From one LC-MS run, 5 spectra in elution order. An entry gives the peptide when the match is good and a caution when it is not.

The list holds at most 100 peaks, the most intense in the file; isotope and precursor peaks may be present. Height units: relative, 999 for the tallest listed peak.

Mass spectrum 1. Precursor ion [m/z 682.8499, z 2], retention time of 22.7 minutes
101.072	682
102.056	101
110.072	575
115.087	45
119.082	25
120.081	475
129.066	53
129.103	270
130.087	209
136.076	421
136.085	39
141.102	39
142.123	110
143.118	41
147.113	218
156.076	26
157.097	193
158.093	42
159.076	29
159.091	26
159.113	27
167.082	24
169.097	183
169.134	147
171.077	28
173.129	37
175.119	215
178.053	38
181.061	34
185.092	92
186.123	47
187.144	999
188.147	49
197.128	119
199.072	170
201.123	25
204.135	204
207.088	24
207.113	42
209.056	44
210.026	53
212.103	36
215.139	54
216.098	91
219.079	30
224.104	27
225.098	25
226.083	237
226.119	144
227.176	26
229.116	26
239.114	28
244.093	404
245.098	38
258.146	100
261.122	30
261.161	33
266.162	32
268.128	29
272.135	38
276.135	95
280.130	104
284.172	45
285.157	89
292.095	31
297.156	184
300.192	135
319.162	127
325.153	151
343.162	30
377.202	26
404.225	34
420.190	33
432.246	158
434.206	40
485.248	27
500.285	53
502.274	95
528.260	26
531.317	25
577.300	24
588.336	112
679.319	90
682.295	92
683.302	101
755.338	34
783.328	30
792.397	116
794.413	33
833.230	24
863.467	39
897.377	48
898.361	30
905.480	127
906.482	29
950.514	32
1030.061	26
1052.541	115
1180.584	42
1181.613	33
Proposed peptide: ENVASFQGVLDGK picked at isotope +1 0.99
Precursor neutral mass: 1363.685 Da (M+1 peak)
Labelled peaks: immonium Q 101.072 | immonium F 120.081 | b2 244.093 | y1-H2O 129.103 | b2-H2O 226.083 | y1 147.113 | y1-NH3 130.087 | y2 204.135 | y4 432.246 | b3-H2O 325.153 | y3 319.162 | y6 588.336 | a1 102.056 | internal-VAS 258.146 | a2 216.098 | internal-NVA 285.157 | y2-H2O 186.123 | internal-ASFQ 434.206 | y8 863.467 | b2 isotope 245.098 | internal-SFQG 420.190 | b3 343.162 | y5 531.317

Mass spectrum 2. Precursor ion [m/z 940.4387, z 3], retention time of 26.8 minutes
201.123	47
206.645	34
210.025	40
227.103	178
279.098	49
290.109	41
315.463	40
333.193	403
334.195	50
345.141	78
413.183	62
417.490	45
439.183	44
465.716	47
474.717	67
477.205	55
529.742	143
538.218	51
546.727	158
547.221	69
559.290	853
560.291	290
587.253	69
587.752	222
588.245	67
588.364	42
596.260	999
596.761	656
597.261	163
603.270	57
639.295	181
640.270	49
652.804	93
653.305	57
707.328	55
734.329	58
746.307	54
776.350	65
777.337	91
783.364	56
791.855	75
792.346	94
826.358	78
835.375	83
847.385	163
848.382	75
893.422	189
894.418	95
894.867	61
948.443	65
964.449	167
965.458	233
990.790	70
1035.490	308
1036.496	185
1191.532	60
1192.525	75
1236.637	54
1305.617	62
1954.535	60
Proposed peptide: VGGSNHSHATQDLYDSIAAGNYPEWK picked at isotope +2 0.99
Precursor neutral mass: 2818.294 Da (M+2 peak)
Labelled peaks: b12++ 596.260 | y4 559.290 | b12++ isotope 596.761 | y2 333.193 | y9 1035.490 | y4 isotope 560.291 | y8 isotope 965.458 | b12-NH3++ 587.752 | y7 893.422 | y9 isotope 1036.496 | b7 639.295 | internal-PE 227.103 | y8 964.449 | b12++ 2nd isotope 597.261 | b9 847.385 | b11-H2O++ 529.742 | y7 isotope 894.418 | b13++ 652.804 | b16++ 835.375 | internal-TQD 345.141 | b16-H2O++ 826.358 | b12 isotope 1192.525 | b15++ 791.855 | b9 isotope 848.382 | b12-H2O++ 587.253 | b10++ 474.717 | b10 948.443 | b8 776.350 | internal-PEW 413.183 | b12 1191.532 | b14++ 734.329 | b13++ isotope 653.305 | y2 isotope 334.195 | internal-YD 279.098 | internal-SI 201.123 | b10-H2O++ 465.716

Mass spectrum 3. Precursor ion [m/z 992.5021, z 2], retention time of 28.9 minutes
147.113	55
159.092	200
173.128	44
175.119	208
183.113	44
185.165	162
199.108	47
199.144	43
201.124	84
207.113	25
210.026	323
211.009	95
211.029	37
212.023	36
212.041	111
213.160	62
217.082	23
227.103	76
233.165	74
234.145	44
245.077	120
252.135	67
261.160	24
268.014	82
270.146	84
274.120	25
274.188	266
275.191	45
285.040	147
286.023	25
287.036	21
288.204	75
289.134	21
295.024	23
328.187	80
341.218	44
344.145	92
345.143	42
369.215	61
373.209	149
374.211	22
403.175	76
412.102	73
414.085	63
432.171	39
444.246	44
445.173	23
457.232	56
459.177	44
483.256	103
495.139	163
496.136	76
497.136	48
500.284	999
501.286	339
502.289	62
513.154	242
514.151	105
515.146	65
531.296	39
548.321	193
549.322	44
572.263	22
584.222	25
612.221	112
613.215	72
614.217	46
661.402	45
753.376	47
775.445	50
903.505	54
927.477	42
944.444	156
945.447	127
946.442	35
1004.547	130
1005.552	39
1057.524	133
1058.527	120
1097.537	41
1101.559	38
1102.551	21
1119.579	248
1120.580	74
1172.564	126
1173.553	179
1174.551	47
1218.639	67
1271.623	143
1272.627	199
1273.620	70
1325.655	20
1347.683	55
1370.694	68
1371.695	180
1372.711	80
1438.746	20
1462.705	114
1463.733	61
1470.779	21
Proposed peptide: STGADIIVESTGVFTDKDK picked at isotope +1 0.55
Precursor neutral mass: 1982.990 Da (M+1 peak)
Labelled peaks: y3-NH3 373.209 | y1 147.113 | y6 753.376 | y10 1097.537 | b5 432.171 | y3-NH3 isotope 374.211 | y13 1438.746 | y12 1325.655

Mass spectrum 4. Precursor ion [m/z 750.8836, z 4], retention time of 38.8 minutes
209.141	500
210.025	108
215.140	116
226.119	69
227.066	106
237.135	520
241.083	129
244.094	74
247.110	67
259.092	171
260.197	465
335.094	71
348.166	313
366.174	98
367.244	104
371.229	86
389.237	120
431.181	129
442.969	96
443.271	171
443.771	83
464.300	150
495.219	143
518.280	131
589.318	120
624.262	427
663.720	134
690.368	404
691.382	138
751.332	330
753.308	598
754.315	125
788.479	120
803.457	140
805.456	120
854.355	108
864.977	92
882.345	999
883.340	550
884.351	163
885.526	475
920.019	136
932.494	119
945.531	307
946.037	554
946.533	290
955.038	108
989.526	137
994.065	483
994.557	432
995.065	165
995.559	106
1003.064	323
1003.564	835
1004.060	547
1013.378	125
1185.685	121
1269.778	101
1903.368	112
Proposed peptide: HVEEEEEMPPLRPPVQLGEITAEELK picked at isotope +1 0.99
Precursor neutral mass: 2999.505 Da (M+1 peak)
Labelled peaks: b7 882.345 | b6 753.308 | y17++ isotope 946.037 | b2 237.135 | a2 209.141 | y18++ 994.065 | y2 260.197 | b5 624.262 | y6 690.368 | b3-H2O 348.166 | y17++ 945.531 | y17++ 2nd isotope 946.533 | internal-EE 259.092 | internal-PPLR 464.300 | b4 495.219 | y7 803.457 | y9 989.526 | y4 518.280 | internal-EE-H2O 241.083 | b6 isotope 754.315 | b8 1013.378 | y5 589.318 | y3 389.237 | y8 932.494 | internal-IT 215.140 | a7 854.355 | internal-PLR 367.244 | b3 366.174 | y3-H2O 371.229

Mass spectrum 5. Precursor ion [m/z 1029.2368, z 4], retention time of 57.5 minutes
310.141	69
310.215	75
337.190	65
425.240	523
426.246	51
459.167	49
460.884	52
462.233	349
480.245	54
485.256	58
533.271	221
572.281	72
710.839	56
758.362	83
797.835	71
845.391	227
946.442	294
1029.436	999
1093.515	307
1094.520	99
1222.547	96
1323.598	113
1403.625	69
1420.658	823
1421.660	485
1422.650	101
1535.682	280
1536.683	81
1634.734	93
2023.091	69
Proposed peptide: QPIGTAAQSQDDGKDYQEPAPAPLVDPTEFTSWSFYR picked at isotope +1 0.85
Precursor neutral mass: 4112.918 Da (M+1 peak)
Labelled peaks: y11 1420.658 | internal-PLVD 425.240 | y11 isotope 1421.660 | y8 1093.515 | y7 946.442 | y12 1535.682 | y6 845.391 | y10 1323.598 | y8 isotope 1094.520 | y9 1222.547 | y13 1634.734 | y5 758.362 | y12 isotope 1536.683 | internal-PLV 310.215 | y4 572.281 | y11-NH3 1403.625 | internal-PAPA 337.190 | y3 485.256 | y11++ 710.839 | b5-NH3 480.245 | internal-PLVD isotope 426.246

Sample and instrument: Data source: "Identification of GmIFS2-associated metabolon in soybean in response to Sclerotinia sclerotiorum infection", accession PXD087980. Source organism: Glycine max. Enzyme: trypsin. The mass spectrometer used for acquisition was Q Exactive.